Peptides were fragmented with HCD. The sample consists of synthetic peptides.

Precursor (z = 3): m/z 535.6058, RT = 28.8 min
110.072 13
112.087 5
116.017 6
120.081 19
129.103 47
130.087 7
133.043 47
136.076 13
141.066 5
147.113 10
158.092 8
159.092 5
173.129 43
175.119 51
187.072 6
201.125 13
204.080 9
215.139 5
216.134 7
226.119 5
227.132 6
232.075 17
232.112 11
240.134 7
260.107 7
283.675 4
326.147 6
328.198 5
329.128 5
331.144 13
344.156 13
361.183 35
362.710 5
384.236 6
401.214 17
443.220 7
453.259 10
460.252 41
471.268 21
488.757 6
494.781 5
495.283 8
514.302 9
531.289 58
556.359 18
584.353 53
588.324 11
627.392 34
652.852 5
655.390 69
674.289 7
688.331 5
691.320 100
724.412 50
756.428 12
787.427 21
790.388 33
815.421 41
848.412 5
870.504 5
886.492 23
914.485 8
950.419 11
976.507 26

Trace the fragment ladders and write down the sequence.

Neutral precursor mass: 1603.796 Da, from m/z 535.6058 at charge 3+.

Beginning at water plus a proton (19.018), read the y ions from the C-terminus:
y1 175.119: +156.101 = R
y(n) 361.183: +186.064 = a gap that could be W, or A + D, or E + G
y(n) 460.252: +99.069 = V
y(n) 531.289: +71.037 = A
y(n) 691.320: +160.031 = C(+57.02)
y(n) 790.388: +99.068 = V
y(n) 950.419: +160.031 = C(+57.02)
Last y ion to MH+: 654.38 = a gap that this step does not resolve

The b ions, taken from the N-terminus, build up from a proton (1.007):
b(n) 384.236: +383.229 = a gap that this step does not resolve
b(n) 471.268: +87.032 = S
b(n) 584.353: +113.085 = L/I
b(n) 655.390: +71.037 = A
b(n) 815.421: +160.031 = C(+57.02)
b(n) 914.485: +99.064 = V

Putting the steps together: {383.229}SLAC(cam)VC(cam)AV{186.064}R. This is not a full sequence. Read L as L or I.

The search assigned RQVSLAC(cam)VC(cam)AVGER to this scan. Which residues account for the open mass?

- RQV: calculated 383.228, observed 383.229
- GE: calculated 186.064, observed 186.064
The whole peptide comes to 1603.792 Da, against 1603.796 measured.

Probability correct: 0.99
Assigned peaks: R-NH3 immonium at 112.087, C(cam) immonium at 133.043, y1-NH3 at 158.092, int(SL-CO) at 173.129, y1 at 175.119, int(GE) at 187.072, int(SL) at 201.125, int(AC(cam)-CO) at 204.080, b4-H2O²⁺ at 227.132, int(AC(cam)) at 232.075, int(C(cam)V-CO) at 232.112, int(C(cam)V) at 260.107, b5-H2O²⁺ at 283.675, b6²⁺ at 328.198, int(AC(cam)V) at 331.144, y3-NH3 at 344.156, y3 at 361.183, b3 at 384.236, b4-H2O at 453.259, y4 at 460.252, b4 at 471.268, y5 at 531.289, a5 at 556.359, b5 at 584.353, a6 at 627.392, b6 at 655.390, y6-NH3 at 674.289, y6 at 691.320, a7 at 787.427, y7 at 790.388, b7 at 815.421, a8 at 886.492, b8 at 914.485, y8 at 950.419